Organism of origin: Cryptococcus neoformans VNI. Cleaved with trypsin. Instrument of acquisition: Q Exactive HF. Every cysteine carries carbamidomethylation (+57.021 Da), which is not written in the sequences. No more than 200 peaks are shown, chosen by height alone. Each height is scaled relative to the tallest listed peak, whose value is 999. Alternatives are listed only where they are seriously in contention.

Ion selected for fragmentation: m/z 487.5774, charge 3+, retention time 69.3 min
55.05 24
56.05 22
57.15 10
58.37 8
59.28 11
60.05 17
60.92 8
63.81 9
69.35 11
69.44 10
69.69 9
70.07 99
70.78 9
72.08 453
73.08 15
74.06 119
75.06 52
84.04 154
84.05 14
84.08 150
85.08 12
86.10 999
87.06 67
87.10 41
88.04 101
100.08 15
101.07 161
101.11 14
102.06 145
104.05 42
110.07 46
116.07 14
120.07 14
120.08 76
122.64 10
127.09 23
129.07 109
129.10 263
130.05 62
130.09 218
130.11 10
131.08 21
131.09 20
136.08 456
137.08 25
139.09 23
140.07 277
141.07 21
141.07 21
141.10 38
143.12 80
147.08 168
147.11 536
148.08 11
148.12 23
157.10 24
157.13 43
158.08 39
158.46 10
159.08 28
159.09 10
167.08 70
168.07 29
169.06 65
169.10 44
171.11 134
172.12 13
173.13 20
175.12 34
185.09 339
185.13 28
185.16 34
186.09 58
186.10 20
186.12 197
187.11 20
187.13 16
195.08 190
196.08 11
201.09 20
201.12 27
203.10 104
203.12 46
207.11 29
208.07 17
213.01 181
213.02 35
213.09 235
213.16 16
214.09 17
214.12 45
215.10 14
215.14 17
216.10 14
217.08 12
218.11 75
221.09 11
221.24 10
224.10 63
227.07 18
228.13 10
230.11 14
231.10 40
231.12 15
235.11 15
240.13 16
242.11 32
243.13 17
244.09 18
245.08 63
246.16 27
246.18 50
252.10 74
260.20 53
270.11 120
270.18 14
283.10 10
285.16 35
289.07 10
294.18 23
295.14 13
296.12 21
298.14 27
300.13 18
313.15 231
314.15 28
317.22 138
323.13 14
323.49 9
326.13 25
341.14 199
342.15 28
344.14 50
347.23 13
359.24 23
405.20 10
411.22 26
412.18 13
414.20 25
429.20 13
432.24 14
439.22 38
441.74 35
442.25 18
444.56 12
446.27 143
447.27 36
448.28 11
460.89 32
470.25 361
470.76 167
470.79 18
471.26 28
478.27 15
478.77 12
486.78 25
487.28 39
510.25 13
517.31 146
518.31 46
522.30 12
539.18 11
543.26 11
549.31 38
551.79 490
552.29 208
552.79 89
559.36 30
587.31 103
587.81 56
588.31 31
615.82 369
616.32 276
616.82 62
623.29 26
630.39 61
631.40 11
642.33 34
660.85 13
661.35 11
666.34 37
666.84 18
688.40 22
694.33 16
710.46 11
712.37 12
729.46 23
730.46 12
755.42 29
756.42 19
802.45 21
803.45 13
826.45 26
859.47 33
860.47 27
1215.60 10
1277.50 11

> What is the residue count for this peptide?
Residues: 13.

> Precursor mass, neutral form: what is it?
The value is 1459.710 Da, the product of (m/z − 1.00728) and 3.

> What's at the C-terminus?
It is lysine (K).

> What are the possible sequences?
1. ETGAYGFRFDAVK - 0.99

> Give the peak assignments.
147.11 y1, 551.79 y9++, 136.08 immonium Y, 72.08 immonium V, 615.82 y11++, 470.25 y8++, 616.32 y11++ isotope, 129.10 y1-H2O, 213.09 b2-H2O, 130.09 y1-NH3, 552.29 y9++ isotope, 341.14 b4-H2O, 470.76 y8++ isotope, 101.07 internal GA-CO, 84.04 immonium E-H2O, 84.08 immonium K-NH3, 102.06 a1, 317.22 y3, 270.11 b3-H2O, 74.06 y1++, 129.07 internal GA, 203.10 a2, 587.31 y10++, 88.04 immonium D, 552.79 y9++ 2nd isotope, 120.08 immonium F, 616.82 y11++ 2nd isotope, 587.81 y10++ isotope, 246.18 y2, 231.10 b2, 666.34 y12++, 441.74 y7++, 588.31 y10++ 2nd isotope, 207.11 internal AY-CO, 471.26 y8++ 2nd isotope, 159.08 internal TG, 342.15 b4-H2O isotope, 137.08 immonium Y isotope, 148.12 y1 isotope, 131.08 internal TG-CO, 141.07 internal TG-H2O, 131.09 y1-NH3 isotope, 666.84 y12++ isotope, 442.25 y7++ isotope, 214.09 b2-H2O isotope, 73.08 immonium V isotope, 235.11 internal AY, 230.11 internal TGA, 432.24 y4, 101.11 immonium K, 85.08 immonium K-NH3 isotope, 444.56 y12+++, 221.09 internal YG, 130.11 y1-H2O isotope
Likely co-fragmented peptide: LGNEIWIK (2+), giving 171.11 b2, 260.20 y2, 285.16 b3, 414.20 b4, 446.27 y3, 559.36 y4, 688.40 y5, 802.45 y6, 859.47 y7